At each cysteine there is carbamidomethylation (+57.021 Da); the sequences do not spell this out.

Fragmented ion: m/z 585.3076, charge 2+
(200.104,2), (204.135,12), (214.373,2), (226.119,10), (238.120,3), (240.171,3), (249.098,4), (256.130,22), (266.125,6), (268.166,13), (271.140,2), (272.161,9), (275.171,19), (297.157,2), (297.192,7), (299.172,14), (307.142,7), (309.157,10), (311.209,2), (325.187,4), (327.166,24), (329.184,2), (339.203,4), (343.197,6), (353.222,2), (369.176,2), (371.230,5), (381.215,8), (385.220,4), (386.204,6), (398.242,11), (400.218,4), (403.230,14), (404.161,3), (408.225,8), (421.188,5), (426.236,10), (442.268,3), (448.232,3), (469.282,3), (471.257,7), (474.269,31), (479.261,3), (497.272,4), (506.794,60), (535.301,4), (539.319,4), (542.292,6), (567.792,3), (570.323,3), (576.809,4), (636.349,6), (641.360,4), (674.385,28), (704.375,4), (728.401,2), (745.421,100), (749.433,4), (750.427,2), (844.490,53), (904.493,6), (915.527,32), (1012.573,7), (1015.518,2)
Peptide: HQK(lac)GLLNCK - low
Neutral mass: 1168.601 Da
Matched peaks: 249.098: b2-NH3, 266.125: b2, 307.142: y2, 404.161: y3-NH3, 421.188: y3, 448.232: b3-H2O, 636.349: b5, 704.375: y6, 749.433: b6, 904.493: y7, 1015.518: y8-NH3

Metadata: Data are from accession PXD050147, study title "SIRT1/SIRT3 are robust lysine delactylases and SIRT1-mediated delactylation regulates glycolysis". The specimen is from Homo sapiens. The sample: strain: HepG2; material: cells; health: hepatoblastoma; genotype: SIRT1 knockout; extract: lysine lactylation peptide enrichment (pan anti-Kla). The sample was digested using trypsin. Instrument = Q Exactive HF; fragmentation = HCD.